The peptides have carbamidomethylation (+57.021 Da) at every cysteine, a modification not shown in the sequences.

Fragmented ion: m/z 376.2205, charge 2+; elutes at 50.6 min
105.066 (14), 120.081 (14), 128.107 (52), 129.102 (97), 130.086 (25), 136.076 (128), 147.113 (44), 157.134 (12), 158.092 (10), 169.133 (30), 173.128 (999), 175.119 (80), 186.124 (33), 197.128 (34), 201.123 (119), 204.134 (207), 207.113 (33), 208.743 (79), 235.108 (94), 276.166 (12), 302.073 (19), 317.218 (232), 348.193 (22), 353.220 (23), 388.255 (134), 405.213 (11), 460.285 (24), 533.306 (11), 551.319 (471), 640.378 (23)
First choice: SIYALGK (prob. 99%)
Modified residues: none
Formula: C35H58N8O10
Calculated mass: 750.4276 Da
Precursor error: -1.5 ppm
Intensity explained: 86%
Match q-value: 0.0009
From protein: Nitroreductase (BSQ49_00535, A0A3Q8CAT6)
Precursor neutral mass: 750.426 Da
Annotation:
147.113	y1 +K
204.134	y2 +G
317.218	y3 +L
388.255	y4 +A
551.319	y5 +Y
276.166	y5^2
201.123	b2 +SI
129.102	y1-18
130.086	y1-17
186.124	y2-18
173.128	a2
207.113	internal YA-28
235.108	internal YA
348.193	internal IYA
405.213	internal YALG
136.076	immonium Y

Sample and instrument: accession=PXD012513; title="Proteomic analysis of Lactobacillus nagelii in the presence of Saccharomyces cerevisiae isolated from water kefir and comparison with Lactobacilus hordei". Recorded for this sample: organism: Liquorilactobacillus hordei; strain: TMW 1.1822; material: whole culture cells; treatment: none (single culture); time: 10 hour; medium: water kefir medium. The protein sample was treated with trypsin for digestion. Fragmentation by HCD; spectra measured on Q Exactive HF.